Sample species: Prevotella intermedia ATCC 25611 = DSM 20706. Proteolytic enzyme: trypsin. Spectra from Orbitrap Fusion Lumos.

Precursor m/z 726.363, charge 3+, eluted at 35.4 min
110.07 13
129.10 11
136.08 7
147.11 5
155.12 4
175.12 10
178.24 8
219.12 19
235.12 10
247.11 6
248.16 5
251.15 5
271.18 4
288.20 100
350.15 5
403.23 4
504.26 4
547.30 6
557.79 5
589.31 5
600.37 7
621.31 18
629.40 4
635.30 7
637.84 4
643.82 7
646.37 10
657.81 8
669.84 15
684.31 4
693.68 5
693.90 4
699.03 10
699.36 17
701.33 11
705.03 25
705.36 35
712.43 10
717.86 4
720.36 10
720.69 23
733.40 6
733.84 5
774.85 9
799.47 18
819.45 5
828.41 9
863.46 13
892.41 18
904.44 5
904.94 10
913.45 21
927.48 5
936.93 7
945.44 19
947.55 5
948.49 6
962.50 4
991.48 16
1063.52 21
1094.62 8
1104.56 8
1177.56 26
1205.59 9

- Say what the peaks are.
    175.12 y1 +R
  288.20 y2 +L
  403.23 y3 +D
  629.40 y5 +LL
  863.46 y7 +SM(ox)
  557.79 y9(2+) +NH
  547.30 b5
  646.37 b6 +V
  733.40 b7 +S
  948.49 b10 +GGT
  1063.52 b11 +D
  1177.56 b12 +N
  657.81 b13(2+) +H
  701.33 b14(2+) +S
  774.85 b15(2+) +M(ox)
  945.44 b18(2+) +LLD
  271.18 y2-NH3
  712.43 y6-CH4SO
  799.47 y7-CH4SO
  936.93 b18-NH3(2+)
  705.03 prec-CH4SO(3+)
  720.36 prec-H2O(3+)
  720.69 prec-NH3(3+)
  110.07 Imm-H
  136.08 Imm-Y
  705.36 prec-CH4SO(3+) iso1

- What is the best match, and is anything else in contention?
  RGYGIVSGGTDNHSM(ox)LLDLR
How sure: 99%
Probable second peptide in the scan: NNKFYAIPTIAAK/2 at m/z 725.90, with y1 147.11, b4 504.26, y6 600.37, y9 947.55, y10 1094.62